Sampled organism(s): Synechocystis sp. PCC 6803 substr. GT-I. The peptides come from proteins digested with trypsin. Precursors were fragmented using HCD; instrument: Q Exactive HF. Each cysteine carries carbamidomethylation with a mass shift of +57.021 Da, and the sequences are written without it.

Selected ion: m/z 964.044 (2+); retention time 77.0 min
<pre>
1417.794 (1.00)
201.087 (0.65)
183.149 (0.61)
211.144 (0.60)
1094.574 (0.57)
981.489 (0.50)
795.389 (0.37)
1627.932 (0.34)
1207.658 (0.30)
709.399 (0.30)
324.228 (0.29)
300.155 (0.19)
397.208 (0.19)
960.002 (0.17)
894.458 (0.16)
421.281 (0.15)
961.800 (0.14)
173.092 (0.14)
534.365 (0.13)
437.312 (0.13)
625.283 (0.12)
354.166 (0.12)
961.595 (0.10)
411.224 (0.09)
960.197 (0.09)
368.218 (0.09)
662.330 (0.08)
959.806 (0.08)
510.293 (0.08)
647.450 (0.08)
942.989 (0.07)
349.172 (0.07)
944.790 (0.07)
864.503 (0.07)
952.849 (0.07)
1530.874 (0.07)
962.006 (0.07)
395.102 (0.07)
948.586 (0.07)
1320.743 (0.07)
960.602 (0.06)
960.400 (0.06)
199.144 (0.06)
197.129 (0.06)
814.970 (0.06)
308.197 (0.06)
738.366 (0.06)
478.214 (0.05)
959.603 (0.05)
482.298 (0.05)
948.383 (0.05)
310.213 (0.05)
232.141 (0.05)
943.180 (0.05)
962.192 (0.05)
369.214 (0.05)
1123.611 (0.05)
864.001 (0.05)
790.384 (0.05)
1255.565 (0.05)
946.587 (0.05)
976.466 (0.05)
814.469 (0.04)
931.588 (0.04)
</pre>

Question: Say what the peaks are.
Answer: 349.172 is y3, 478.214 is y4, 625.283 is y5, 738.366 is y6, 795.389 is y7, 894.458 is y8, 981.489 is y9, 1094.574 is y10, 1207.658 is y11, 1320.743 is y12, 1417.794 is y13, 709.399 is y13(2+), 1530.874 is y14, 1627.932 is y15, 814.469 is y15(2+), 864.001 is y16(2+), 201.087 is b2, 300.155 is b3, 397.208 is b4, 510.293 is b5, 173.092 is a2, 369.214 is a4, 482.298 is a5, 183.149 is internal-PL-CO, 197.129 is internal-VP, 211.144 is internal-PL, 308.197 is internal-PLP, 310.213 is internal-VPL, 324.228 is internal-LPL, 421.281 is internal-PLPL, 437.312 is internal-LPLI, 534.365 is internal-PLPLI, 647.450 is internal-PLPLIL, 814.970 is y15(2+) 13C, 864.503 is y16(2+) 13C

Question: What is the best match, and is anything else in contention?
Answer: AEVPLPLILSVGLFESDK - 0.99

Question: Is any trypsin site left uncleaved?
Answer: The peptide contains none.

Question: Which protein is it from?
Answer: 47 kD protein (slr0609, P74756), residues 202 to 219.